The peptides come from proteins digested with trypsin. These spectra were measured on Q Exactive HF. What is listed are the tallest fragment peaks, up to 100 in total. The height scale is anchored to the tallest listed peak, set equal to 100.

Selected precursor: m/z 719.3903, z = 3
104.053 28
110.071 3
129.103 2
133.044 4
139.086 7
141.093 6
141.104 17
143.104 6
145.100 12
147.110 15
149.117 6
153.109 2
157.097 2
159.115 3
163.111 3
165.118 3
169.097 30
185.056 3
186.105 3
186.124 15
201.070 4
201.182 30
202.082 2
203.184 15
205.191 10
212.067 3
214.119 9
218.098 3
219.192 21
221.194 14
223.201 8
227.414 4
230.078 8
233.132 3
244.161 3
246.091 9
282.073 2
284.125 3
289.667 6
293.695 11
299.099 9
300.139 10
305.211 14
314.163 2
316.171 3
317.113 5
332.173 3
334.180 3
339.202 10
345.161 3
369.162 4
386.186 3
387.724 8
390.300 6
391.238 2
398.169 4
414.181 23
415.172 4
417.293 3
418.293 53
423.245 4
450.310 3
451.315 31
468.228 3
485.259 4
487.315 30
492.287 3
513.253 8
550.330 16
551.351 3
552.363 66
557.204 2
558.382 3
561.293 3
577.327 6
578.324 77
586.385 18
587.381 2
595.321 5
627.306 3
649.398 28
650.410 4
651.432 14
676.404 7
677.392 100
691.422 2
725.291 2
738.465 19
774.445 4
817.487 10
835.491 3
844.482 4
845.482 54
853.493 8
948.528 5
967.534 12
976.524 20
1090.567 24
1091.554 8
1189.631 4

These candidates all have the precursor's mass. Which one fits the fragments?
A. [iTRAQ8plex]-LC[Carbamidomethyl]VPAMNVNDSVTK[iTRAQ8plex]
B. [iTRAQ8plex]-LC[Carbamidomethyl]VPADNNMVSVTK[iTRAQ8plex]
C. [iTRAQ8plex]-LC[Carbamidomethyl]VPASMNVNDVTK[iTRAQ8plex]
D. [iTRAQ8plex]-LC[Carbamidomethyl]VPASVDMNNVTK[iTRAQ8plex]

Best fit: A
A count of matched b and y ions gives 14 for A, 9 for B, 8 for C and 8 for D.

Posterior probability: 0.99
Fragment ions:
451.315: y1 +K[iTRAQ8plex]
552.363: y2 +T
651.432: y3 +V
738.465: y4 +S
853.493: y5 +D
967.534: y6 +N
418.293: b1 +[iTRAQ8plex]-L
578.324: b2 +C[Carbamidomethyl]
677.392: b3 +V
774.445: b4 +P
845.482: b5 +A
976.524: b6 +M
1090.567: b7 +N
1189.631: b8 +V
390.300: a1
550.330: a2
649.398: a3
817.487: a5
948.528: a6
169.097: PA internal
186.124: NV-CO internal
202.082: ND-CO internal
214.119: NV internal
230.078: ND internal
246.091: MN internal
300.139: PAM internal
414.181: PAMN internal
104.053: imm(M)
133.044: imm(C(cam))
305.211: tag ion